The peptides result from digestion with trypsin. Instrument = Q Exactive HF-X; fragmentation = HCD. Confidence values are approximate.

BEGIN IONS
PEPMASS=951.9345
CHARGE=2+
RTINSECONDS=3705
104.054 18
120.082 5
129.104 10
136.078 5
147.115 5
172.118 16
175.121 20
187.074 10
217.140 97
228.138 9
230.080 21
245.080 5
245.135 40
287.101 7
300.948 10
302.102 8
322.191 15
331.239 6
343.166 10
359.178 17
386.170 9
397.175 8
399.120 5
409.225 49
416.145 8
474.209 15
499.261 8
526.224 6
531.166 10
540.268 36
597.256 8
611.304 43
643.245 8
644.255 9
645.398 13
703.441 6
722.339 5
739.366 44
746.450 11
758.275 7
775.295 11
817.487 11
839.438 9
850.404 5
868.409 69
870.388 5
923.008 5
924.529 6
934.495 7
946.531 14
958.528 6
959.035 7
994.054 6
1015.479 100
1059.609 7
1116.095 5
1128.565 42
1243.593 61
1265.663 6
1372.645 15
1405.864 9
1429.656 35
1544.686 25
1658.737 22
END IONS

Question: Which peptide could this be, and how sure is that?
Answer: MLNDGEDLFEQAMSFR
Certainty: 0.99

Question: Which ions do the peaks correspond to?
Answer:
mz,ion
104.054,immonium M
120.082,immonium F
175.121,y1+
187.074,int GE
217.140,a2+
228.138,int LN
230.080,int ND
245.080,int ED
245.135,b2+
287.101,int NDG
302.102,int DGE
322.191,y2+
343.166,int LND
359.178,b3+
409.225,y3+
416.145,int NDGE
474.209,b4+
540.268,y4+
611.304,y5+
643.245,b6-NH3+
722.339,y6-NH3+
739.366,y6+
758.275,b7-NH3+
775.295,b7+
850.404,y7-H2O+
868.409,y7+
1015.479,y8+
1128.565,y9+
1243.593,y10+
1372.645,y11+
1429.656,y12+
1544.686,y13+
1658.737,y14+

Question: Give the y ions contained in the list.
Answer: y1, y2, y3, y4, y5, y6, y7, y8, y9, y10, y11, y12, y13 and y14.

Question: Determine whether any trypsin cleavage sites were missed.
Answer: The peptide contains none.

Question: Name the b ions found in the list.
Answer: b2, b3, b4 and b7.